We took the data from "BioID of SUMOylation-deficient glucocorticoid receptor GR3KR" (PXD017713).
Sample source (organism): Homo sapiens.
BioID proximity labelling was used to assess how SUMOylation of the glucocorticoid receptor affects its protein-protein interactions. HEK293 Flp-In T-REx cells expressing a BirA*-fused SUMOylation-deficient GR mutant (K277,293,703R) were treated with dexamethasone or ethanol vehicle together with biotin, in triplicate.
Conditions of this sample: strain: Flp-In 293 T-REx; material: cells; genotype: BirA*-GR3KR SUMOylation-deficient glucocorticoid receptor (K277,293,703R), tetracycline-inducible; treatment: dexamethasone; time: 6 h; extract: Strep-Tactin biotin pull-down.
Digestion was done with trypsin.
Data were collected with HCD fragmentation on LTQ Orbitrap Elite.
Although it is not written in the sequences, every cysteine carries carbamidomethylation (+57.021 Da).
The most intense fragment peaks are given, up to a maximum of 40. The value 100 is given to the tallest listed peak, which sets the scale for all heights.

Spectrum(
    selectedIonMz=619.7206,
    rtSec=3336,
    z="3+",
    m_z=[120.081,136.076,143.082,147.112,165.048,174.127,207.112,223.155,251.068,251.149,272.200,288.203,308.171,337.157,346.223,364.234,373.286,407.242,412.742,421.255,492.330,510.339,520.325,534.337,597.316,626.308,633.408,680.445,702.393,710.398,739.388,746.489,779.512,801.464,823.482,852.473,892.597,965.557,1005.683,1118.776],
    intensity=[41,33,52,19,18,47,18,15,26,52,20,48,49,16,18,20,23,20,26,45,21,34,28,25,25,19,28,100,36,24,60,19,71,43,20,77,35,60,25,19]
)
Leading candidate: AAAFQHLLLLVGIHLLK
Match probability: 0.99
Molecular formula: C90H149N23O19; Mass error: -0.0 ppm; Intensity explained: 61%; Backbone bonds with an ion: 9 of 16; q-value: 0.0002; Taxon: Homo sapiens
Peak labels: y1 = 147.112, y4 = 510.339, y6 = 680.445, y7 = 779.512, y8 = 892.597, y9 = 1005.683, y10 = 1118.776, b2 = 143.082, b6 = 626.308, b7 = 739.388, b8 = 852.473, b9 = 965.557, y4-18 = 492.330, internal HL-28 = 223.155, internal HL = 251.149, internal GIH = 308.171, internal HLL = 364.234, internal VGIH = 407.242, internal GIHL = 421.255, immonium F = 120.081